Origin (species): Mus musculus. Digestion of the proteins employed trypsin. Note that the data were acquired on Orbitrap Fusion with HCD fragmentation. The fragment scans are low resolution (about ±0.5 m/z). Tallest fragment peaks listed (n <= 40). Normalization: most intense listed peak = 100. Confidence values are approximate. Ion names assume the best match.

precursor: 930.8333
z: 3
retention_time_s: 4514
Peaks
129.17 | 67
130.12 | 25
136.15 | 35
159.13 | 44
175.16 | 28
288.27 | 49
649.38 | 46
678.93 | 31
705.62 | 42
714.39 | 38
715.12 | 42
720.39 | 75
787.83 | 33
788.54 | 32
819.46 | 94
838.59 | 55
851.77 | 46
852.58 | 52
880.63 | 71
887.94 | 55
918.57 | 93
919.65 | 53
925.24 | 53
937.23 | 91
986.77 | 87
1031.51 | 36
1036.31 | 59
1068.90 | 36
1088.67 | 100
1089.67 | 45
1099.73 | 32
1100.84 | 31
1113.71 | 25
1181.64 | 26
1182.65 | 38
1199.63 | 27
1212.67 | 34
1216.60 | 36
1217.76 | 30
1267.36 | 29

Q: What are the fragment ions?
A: y7 = 649.38, y8 +A = 720.39, y9 +V = 819.46, y10 +V = 918.57, y11 +L = 1031.51, y12 +G = 1088.67, y13 +Q = 1216.60, y26²⁺ = 1267.36, b10 = 1099.73, b11 +L = 1212.67, b13²⁺ +GS = 678.93, b14²⁺ +A = 714.39, b17²⁺ +FQG = 880.63, b18²⁺ +L = 937.23, b19²⁺ +V = 986.77, b20²⁺ +V = 1036.31, y1-H2O = 129.17, y13-NH3 = 1199.63, b14-H2O²⁺ = 705.62, precursor-H2O³⁺ = 925.24, y10 13C = 919.65, y12 13C = 1089.67

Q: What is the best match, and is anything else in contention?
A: KEVASIRSEVLGSAFQGLVVAGECGVGK (99%)

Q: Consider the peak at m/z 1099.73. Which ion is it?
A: m/z 1099.73 = b10; the first 10 residues (KEVASIRSEV), charge 1+.

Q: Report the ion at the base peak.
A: At m/z 1088.67: y12, corresponding to the last 12 residues (GLVVAGECGVGK), charge 1+.

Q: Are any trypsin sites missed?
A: 2 missed, following K1 and R7.

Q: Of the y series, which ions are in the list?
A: y7, y8, y9, y10, y11, y12, y13 and y26.